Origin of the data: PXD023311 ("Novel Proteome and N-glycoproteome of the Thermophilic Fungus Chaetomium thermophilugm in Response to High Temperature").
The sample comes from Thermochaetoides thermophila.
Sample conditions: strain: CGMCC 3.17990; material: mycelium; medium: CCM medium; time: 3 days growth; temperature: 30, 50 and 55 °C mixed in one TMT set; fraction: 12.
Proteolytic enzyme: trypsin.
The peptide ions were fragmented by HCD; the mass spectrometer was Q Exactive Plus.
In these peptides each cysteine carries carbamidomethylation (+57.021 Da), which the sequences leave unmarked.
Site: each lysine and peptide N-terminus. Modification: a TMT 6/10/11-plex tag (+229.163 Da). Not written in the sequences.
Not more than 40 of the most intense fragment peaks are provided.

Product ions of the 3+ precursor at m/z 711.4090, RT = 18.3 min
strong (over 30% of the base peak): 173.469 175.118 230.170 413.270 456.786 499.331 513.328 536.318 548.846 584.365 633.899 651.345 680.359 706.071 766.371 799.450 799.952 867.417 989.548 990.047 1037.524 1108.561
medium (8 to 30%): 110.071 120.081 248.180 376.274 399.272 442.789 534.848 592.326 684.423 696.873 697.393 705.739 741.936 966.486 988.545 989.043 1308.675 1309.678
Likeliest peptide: KTHSLAAVTNDIFTR
Confidence in the match: 99%
PTMs: only the fixed ones | Formula: C89[13C]8H160N24[15N]2O27 | Calculated monoisotopic mass: 2131.2155 Da | Error: -4.9 ppm | Backbone bonds with an ion: 10 of 14 | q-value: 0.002 | Protein match: Urease accessory protein ureG-like protein (CTHT_0002190, G0RZ97) | Location: 75-89 | Protein's organism: Chaetomium thermophilum
Peak labels: 175.118 y(1), 536.318 y(4), 651.345 y(5), 413.270 b(3)++, 456.786 b(4)++, 513.328 b(5)++, 548.846 b(6)++, 584.365 b(7)++, 633.899 b(8)++, 684.423 b(9)++, 705.739 prec-NH3+++, 110.071 Imm-H, 120.081 Imm-F, 230.170 intact tag